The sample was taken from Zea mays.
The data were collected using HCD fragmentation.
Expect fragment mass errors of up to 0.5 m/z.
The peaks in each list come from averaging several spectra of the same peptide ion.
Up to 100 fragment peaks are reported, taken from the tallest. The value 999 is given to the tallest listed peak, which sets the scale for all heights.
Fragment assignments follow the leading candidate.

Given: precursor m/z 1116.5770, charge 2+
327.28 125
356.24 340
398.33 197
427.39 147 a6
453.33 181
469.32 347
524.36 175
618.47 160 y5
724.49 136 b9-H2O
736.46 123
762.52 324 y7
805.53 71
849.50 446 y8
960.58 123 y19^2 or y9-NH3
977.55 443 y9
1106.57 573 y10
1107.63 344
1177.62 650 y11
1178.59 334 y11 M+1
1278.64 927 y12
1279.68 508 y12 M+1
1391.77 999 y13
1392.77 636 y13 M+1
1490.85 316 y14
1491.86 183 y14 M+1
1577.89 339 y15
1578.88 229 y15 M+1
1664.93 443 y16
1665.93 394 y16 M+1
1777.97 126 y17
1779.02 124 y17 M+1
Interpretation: AAAVAALSSVLTAEQSGSSENLR [0.99]
Modifications: none; Share of listed intensity explained: 82%; Residues the ladder does not order: A1-A6, G17-S18, S19-R23